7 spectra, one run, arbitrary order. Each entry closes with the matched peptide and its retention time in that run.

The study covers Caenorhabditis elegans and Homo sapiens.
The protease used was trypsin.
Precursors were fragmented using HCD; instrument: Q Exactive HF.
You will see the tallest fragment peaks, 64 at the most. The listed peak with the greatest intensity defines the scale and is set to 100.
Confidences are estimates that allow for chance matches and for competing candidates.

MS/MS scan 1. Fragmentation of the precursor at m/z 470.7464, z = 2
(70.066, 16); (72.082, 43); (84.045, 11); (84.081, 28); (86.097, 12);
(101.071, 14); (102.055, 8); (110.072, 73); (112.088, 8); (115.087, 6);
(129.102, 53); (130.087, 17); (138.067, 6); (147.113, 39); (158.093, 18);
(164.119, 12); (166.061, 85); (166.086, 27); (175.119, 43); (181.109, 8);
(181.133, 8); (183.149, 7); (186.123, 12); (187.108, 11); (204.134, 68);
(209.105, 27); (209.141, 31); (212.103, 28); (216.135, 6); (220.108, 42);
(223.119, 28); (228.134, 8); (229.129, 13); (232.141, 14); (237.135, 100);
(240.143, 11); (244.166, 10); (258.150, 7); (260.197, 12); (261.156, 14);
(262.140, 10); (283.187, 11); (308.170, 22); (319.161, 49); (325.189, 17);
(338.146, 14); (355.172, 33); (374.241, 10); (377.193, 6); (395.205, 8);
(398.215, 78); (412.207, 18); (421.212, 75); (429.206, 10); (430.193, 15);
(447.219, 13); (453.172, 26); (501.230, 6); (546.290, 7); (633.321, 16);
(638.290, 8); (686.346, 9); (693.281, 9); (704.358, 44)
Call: VHASVQN[+0.9840]GK
Probability: 0.99
Fragment matches: imm. V (72.082), imm. Q-NH3 (84.045), imm. K-NH3 (84.081), imm. Q (101.071), imm. H (110.072), y1-H2O (129.102), y1-NH3 (130.087), y1 (147.113), internal HA-CO (181.109), y2-H2O (186.123), y2-NH3 (187.108), y2 (204.134), internal HA (209.105), a2 (209.141), internal VQ (228.134), b2 (237.135), b3 (308.170), y3 (319.161), b4-H2O (377.193), b4 (395.205), y8-H2O++ (412.207), y8++ (421.212), y4-H2O (429.206), y4-NH3 (430.193), y4 (447.219), y5 (546.290), y6 (633.321), y7-H2O (686.346), y7 (704.358)
RT (min): 10.1

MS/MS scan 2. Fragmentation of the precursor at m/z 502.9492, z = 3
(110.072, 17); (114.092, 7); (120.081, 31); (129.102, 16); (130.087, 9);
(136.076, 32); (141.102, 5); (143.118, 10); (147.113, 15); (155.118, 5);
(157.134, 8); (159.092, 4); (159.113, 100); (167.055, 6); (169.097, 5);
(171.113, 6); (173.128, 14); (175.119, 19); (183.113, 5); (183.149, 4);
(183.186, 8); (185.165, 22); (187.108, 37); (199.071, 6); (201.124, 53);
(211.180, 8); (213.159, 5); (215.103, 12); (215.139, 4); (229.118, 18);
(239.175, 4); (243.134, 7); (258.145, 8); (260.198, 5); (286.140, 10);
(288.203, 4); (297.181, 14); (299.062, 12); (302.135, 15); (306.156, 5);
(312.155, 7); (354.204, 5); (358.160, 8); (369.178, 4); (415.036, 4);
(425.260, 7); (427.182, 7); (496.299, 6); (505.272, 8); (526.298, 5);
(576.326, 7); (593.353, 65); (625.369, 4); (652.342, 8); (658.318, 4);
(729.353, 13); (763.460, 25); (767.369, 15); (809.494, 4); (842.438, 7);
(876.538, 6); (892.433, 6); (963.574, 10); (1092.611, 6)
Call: SVDIESLGIPAHLR
Probability: 0.99
Fragment matches: imm. H (110.072), internal LG-CO (143.118), a2 (159.113), b2-H2O (169.097), internal LG (171.113), internal SL-CO (173.128), y1 (175.119), internal SL-H2O (183.113), b2 (187.108), internal SL (201.124), internal VD (215.103), internal IE-CO (215.139), internal DI (229.118), internal IE (243.134), internal SLG (258.145), y2 (288.203), y5++ (297.181), b3 (302.135), internal PAH (306.156), internal DIE (358.160), y3 (425.260), y4 (496.299), y5-NH3 (576.326), y5 (593.353), y7 (763.460), y8 (876.538), y9 (963.574), y10 (1092.611)
RT (min): 125.3

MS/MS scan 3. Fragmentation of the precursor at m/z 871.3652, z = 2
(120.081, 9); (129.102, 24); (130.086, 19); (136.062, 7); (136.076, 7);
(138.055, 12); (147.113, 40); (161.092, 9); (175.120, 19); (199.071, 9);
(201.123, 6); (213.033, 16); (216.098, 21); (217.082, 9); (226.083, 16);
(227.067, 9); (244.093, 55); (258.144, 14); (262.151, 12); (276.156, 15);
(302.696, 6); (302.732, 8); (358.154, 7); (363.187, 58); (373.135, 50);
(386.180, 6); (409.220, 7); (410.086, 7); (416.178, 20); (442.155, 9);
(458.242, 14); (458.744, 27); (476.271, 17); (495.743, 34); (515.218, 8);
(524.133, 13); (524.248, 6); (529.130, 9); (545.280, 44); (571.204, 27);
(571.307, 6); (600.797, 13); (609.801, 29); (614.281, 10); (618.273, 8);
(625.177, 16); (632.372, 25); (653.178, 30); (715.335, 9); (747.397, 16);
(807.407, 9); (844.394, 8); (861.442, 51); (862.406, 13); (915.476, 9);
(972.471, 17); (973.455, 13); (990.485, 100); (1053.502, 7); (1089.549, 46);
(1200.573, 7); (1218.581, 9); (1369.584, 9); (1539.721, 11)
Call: NEEC[+47.9847]EVENDRISEK
Probability: 0.90
Fragment matches: y1-H2O (129.102), y1-NH3 (130.086), y1 (147.113), internal SE-H2O (199.071), internal IS (201.123), a2 (216.098), internal SE (217.082), b2-H2O (226.083), b2-NH3 (227.067), b2 (244.093), y2-H2O (258.144), y2 (276.156), y3 (363.187), b3 (373.135), internal NDR (386.180), internal EEC[+47.9847] (410.086), y4 (476.271), y8++ (495.743), internal ENDR (515.218), b4 (524.133), y9++ (545.280), y10-H2O++ (600.797), y10++ (609.801), a5 (625.177), y5 (632.372), b5 (653.178), y6 (747.397), y7 (861.442), y8-H2O (972.471), y8-NH3 (973.455), y8 (990.485), y9 (1089.549), y11 (1369.584)
RT (min): 46.5

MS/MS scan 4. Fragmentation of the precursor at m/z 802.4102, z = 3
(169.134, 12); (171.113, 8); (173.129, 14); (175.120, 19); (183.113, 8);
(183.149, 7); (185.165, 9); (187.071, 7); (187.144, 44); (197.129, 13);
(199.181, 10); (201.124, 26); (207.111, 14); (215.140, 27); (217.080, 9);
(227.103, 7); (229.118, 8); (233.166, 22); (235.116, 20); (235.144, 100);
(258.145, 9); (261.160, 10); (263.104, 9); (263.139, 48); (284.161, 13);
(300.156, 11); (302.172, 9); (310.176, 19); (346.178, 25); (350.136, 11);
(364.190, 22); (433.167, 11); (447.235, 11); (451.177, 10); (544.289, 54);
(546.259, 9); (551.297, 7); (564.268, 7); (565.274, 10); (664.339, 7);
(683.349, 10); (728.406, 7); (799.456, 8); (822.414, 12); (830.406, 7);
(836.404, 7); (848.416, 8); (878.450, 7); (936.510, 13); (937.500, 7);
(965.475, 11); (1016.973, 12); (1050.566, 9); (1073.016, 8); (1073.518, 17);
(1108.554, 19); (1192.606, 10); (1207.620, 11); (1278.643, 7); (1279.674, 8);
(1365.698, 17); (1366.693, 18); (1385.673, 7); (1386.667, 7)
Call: YVTLSFDTISAVGDHAALPHYK
Probability: 0.99
Fragment matches: internal AV (171.113), internal VT-CO (173.129), internal VT-H2O (183.113), internal TL-CO (187.144), internal TL-H2O (197.129), internal VT (201.124), internal TL (215.140), internal DT (217.080), a2 (235.144), internal SAV (258.145), internal FD (263.104), b2 (263.139), internal TLS-H2O (284.161), internal TLS (302.172), y2 (310.176), b3-H2O (346.178), internal SFD (350.136), b3 (364.190), y3 (447.235), y4 (544.289), y13++ (683.349), y6 (728.406), y7 (799.456), b16-H2O++ (830.406), y8 (936.510), y10 (1108.554), y11 (1207.620), b12-H2O (1279.674), y13 (1365.698), y13 isotope (1366.693)
RT (min): 139.7

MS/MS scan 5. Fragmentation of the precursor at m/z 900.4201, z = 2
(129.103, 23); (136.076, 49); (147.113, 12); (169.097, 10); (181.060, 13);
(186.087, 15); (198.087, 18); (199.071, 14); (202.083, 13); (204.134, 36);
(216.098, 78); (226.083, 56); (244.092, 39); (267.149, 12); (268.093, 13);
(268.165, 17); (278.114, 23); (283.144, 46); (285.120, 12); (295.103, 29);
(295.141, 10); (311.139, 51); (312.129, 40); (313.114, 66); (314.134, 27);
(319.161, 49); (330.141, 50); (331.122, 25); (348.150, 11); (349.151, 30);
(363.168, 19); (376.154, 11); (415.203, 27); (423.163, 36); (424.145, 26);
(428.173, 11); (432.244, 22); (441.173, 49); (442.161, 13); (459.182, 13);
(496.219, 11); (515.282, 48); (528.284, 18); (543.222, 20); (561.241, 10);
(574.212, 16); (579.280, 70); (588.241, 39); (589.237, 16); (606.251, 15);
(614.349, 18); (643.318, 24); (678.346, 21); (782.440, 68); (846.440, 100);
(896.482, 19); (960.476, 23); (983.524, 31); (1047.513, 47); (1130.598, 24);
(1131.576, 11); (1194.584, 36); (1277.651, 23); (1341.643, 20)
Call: ENSQFFSNPAVM[+15.9949]IN[+0.9840]GK
Probability: 0.99
Fragment matches: y1-H2O (129.103), y1 (147.113), internal PA (169.097), internal NS (202.083), y2 (204.134), a2 (216.098), b2-H2O (226.083), b2 (244.092), internal FF-CO (267.149), internal PAV (268.165), internal FF (295.141), internal NSQ-H2O (312.129), b3-H2O (313.114), y3 (319.161), internal NSQ (330.141), b3 (331.122), internal FSN (349.151), internal SQF (363.168), internal M[+15.9949]IN[+0.9840] (376.154), internal PAVM[+15.9949] (415.203), y4 (432.244), b4-H2O (441.173), b4 (459.182), internal FFSN (496.219), y5-CH4SO (515.282), internal PAVM[+15.9949]I (528.284), y5 (579.280), b5-H2O (588.241), b5 (606.251), y6-CH4SO (614.349), y6 (678.346), y8-CH4SO (782.440), y8 (846.440), y9-CH4SO (896.482), y9 (960.476), y10 (1047.513), y11 (1194.584), y12-CH4SO (1277.651), y12 (1341.643)
RT (min): 112.7

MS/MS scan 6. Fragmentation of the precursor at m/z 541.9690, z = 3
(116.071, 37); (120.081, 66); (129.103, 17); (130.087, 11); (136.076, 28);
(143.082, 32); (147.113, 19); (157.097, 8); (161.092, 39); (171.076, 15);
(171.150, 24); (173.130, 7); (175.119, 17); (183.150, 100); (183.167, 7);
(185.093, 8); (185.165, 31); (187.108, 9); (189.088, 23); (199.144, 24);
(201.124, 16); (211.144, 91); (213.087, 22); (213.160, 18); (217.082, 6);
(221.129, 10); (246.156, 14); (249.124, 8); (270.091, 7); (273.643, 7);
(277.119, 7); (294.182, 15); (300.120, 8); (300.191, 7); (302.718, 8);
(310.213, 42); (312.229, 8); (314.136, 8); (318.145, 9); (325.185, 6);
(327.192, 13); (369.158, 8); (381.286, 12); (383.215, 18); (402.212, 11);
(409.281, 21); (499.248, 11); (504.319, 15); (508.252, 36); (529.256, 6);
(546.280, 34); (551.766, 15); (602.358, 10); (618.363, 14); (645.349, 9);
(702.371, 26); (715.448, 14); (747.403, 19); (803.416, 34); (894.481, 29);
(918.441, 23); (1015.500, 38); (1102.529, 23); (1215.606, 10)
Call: PLVVISPDTGVYHAR
Probability: 0.99
Fragment matches: internal GV-CO (129.103), imm. Y (136.076), internal GV (157.097), internal VV-CO (171.150), internal IS-CO (173.130), y1 (175.119), a2 (183.150), internal SP (185.093), internal LV-CO (185.165), internal DT-CO (189.088), internal VV (199.144), internal IS (201.124), b2 (211.144), internal PD (213.087), internal LV (213.160), internal DT (217.082), y2 (246.156), y4++ (273.643), internal SPD (300.120), internal VIS (300.191), b3 (310.213), internal LVV (312.229), internal PDT (314.136), a4 (381.286), y3 (383.215), y7++ (402.212), b4 (409.281), y9-H2O++ (499.248), y9++ (508.252), y4-NH3 (529.256), y4 (546.280), y10++ (551.766), y5 (645.349), y6 (702.371), y7 (803.416), y8 (918.441), y9 (1015.500), y10 (1102.529), y11 (1215.606)
RT (min): 102.6

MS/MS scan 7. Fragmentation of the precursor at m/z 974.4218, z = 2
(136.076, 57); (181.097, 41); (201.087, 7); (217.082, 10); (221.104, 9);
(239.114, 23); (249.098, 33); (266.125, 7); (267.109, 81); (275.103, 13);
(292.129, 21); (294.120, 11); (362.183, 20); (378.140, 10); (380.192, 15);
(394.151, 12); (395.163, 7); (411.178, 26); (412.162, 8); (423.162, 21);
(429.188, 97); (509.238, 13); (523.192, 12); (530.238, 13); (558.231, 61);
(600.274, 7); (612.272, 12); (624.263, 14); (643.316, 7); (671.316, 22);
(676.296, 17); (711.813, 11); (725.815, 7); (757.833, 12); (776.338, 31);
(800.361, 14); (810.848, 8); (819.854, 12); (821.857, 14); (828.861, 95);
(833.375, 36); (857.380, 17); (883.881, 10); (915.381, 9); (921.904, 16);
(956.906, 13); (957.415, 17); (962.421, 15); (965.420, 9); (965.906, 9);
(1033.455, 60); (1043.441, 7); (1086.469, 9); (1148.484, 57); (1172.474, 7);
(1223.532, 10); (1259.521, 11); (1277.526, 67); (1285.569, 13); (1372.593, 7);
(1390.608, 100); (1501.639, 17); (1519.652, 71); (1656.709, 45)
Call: YQHELEDAEGRADQAES
Probability: 0.99
Fragment matches: imm. Y (136.076), internal AE (201.087), y2-H2O (217.082), internal HE-CO (239.114), internal HE-H2O (249.098), internal QH (266.125), internal HE (267.109), b2-NH3 (275.103), b2 (292.129), internal HEL-H2O (362.183), internal HEL (380.192), b3-H2O (411.178), b3-NH3 (412.162), b3 (429.188), internal HELE (509.238), a4 (530.238), b4 (558.231), a5 (643.316), b5 (671.316), b13++ (757.833), b6 (800.361), y15-H2O++ (819.854), b14++ (821.857), y15++ (828.861), y8 (833.375), b15++ (857.380), y16-H2O++ (883.881), b7 (915.381), b16++ (921.904), y9 (962.421), p-H2O++ (965.420), p-NH3++ (965.906), y10 (1033.455), y11 (1148.484), y12-H2O (1259.521), y12 (1277.526), y13-H2O (1372.593), y13 (1390.608), y14-H2O (1501.639), y14 (1519.652), y15 (1656.709)
RT (min): 47.5